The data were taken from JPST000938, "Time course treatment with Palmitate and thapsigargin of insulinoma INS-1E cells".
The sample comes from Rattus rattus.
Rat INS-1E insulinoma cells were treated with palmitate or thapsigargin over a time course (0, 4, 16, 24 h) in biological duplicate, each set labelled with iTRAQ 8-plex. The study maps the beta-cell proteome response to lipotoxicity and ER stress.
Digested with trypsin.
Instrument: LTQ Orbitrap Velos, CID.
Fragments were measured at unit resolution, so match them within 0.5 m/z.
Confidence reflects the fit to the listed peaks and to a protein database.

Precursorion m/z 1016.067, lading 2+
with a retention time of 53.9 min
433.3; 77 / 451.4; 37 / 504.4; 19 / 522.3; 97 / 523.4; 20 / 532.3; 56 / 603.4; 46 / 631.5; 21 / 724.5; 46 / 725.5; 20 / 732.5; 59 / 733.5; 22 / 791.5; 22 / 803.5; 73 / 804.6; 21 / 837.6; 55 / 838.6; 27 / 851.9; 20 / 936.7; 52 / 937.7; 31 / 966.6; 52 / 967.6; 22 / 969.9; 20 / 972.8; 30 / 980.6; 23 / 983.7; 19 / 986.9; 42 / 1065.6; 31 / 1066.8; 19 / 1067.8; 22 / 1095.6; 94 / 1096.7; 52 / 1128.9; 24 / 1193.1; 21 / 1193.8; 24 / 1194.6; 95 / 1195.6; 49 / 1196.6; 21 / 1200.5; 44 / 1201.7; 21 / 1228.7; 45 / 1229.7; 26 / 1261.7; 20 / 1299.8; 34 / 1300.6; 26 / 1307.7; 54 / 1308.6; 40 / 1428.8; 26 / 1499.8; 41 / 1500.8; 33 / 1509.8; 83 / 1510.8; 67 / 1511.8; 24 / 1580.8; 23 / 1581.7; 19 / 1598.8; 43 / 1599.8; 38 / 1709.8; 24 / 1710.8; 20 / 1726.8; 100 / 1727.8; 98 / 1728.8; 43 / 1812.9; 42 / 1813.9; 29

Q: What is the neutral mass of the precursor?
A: 2030.119 Da, the result of (m/z minus 1.00728) times 2.

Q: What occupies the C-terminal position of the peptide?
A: K = lysine.

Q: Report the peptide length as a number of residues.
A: Residue count: 13.

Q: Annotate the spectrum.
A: 451.4 (y1 +K(itraq8)) | 522.3 (y2 +A) | 724.5 (y4 +SD) | 837.6 (y5 +L) | 936.7 (y6 +V) | 1065.6 (y7 +E) | 1228.7 (y8 +Y) | 1299.8 (y9 +A) | 1428.8 (y10 +E) | 1499.8 (y11 +A) | 1598.8 (y12 +V) | 433.3 (b1 +(itraq8)-Q) | 532.3 (b2 +V) | 603.4 (b3 +A) | 732.5 (b4 +E) | 803.5 (b5 +A) | 966.6 (b6 +Y) | 1095.6 (b7 +E) | 1194.6 (b8 +V) | 1307.7 (b9 +L) | 1509.8 (b11 +SD) | 1580.8 (b12 +A) | 504.4 (a2 or y2-18) | 523.4 (y2+i) | 725.5 (y4+i) | 733.5 (b4+i) | 804.6 (b5+i) | 838.6 (y5+i) | 937.7 (y6+i) | 967.6 (b6+i) | 1066.8 (y7+i) | 1096.7 (b7+i) | 1195.6 (b8+i) | 1229.7 (y8+i) | 1300.6 (y9+i) | 1308.6 (b9+i) | 1500.8 (y11+i) | 1510.8 (b11+i) | 1581.7 (b12+i) | 1599.8 (y12+i)

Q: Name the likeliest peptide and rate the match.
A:
  (itraq8)-QVAEAYEVLSDAK(itraq8) (confidence 0.99)